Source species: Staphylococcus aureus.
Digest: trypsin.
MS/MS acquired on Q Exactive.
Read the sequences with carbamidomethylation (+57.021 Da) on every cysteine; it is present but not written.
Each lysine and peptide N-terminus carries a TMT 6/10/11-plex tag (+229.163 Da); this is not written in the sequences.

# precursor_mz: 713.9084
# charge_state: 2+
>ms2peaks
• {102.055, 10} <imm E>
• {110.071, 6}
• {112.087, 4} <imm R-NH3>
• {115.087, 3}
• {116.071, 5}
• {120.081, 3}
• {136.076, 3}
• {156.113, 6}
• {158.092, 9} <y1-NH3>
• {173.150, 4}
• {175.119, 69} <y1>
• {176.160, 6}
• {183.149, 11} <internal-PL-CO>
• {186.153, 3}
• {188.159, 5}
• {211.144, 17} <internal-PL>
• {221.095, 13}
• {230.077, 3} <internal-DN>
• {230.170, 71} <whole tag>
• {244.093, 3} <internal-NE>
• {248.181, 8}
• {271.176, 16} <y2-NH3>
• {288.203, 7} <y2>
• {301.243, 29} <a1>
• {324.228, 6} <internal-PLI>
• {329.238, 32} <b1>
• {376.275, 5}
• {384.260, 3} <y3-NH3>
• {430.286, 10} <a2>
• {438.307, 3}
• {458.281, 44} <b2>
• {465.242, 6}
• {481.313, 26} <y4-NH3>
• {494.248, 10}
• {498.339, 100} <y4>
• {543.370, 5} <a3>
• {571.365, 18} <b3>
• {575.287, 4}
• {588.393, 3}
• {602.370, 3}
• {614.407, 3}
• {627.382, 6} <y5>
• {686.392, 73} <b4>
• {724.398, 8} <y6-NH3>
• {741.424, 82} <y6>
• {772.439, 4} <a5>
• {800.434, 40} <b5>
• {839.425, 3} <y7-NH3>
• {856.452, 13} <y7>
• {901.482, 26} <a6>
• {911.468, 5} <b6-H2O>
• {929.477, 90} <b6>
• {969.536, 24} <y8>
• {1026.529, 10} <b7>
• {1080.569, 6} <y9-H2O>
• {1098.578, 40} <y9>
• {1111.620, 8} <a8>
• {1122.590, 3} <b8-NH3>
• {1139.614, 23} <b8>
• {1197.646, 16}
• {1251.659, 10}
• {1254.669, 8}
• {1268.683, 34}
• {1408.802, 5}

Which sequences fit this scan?
VEIDNEPLIR
Assignment confidence: confident, 99%